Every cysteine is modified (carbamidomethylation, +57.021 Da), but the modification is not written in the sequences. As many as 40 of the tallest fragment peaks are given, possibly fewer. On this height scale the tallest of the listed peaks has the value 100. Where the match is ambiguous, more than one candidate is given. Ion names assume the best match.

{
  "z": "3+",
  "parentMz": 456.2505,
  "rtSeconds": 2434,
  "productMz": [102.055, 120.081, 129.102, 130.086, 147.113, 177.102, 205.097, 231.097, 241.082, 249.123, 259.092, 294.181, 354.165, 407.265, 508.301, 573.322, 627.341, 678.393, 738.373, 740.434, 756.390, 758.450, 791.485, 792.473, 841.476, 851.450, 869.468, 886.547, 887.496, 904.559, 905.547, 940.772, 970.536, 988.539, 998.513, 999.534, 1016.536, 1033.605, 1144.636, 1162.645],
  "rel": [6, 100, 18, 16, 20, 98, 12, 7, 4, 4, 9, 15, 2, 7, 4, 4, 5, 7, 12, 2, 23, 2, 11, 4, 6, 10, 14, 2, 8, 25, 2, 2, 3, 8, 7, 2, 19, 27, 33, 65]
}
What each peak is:
imm E 102.06
imm F 120.08
y1-H2O 129.10
y1-NH3 130.09
y1 147.11
a2 177.10
b2 205.10
internal EE-CO 231.10
internal EE-H2O 241.08
internal EE 259.09
y2 294.18
y3 407.27
y8-H2O(2+) 508.30
y5 678.39
y7-H2O 886.55
y7 904.56
y8 1033.61
y9-H2O 1144.64
y9 1162.65
Rank 1: GFEEIIRDIFK
Estimated probability: 0.99
Alternatives: none close
Modified residues: none
Molecular formula: C64H99N15O18
Precursor error: +0.3 ppm
Explained intensity: 76%
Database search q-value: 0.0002
Protein: RNA helicase (ACA1_054340, L8H7J0)
Species: Acanthamoeba castellanii
Measured neutral mass: 1365.730 Da

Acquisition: Taxonomy: Acanthamoeba castellanii str. Neff. Sample conditions: strain: Neff; material: purified mature cyst walls. The protease used was trypsin.